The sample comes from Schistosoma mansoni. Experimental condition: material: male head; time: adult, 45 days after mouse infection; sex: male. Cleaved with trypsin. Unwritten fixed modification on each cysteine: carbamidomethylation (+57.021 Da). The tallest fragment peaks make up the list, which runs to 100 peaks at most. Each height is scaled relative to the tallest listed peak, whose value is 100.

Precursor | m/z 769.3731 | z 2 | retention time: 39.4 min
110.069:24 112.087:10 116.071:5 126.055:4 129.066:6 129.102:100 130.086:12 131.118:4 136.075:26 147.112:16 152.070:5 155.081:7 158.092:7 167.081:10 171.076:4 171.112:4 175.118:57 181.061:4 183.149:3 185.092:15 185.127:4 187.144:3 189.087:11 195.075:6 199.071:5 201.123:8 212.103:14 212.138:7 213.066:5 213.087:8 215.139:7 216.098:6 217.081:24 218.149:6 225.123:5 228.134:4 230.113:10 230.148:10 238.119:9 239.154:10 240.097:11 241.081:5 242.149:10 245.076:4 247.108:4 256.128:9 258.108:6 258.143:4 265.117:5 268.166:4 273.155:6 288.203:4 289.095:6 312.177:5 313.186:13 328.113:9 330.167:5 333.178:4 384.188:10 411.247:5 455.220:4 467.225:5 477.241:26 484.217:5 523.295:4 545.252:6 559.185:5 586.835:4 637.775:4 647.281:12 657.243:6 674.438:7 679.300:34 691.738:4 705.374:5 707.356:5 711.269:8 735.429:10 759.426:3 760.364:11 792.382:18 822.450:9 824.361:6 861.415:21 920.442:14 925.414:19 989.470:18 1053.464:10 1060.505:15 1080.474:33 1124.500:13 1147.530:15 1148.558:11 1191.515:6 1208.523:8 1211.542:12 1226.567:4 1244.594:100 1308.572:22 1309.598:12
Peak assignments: 175.118 y1, 711.269 y5, 824.361 y6, 925.414 y7, 1053.464 y8, 1124.500 y9, 1211.542 y10, 1308.572 y11, 230.148 b2, 158.092 y1-NH3, 647.281 y5-CH4SO, 989.470 y8-CH4SO, 1060.505 y9-CH4SO, 1147.530 y10-CH4SO, 1244.594 y11-CH4SO, 212.138 b2-H2O, 760.364 parent-H2O^2+, 112.087 immonium R-NH3
Peptide: TKPSAQTIM(+15.99)EMER - fair; alternatively TKPSAQTIMEM(+15.99)ER - speculative
The doubt is over which residue is modified.
Source protein: Putative titin (G4V6G9)
Organism: Schistosoma mansoni
Observed mass: 1536.732 Da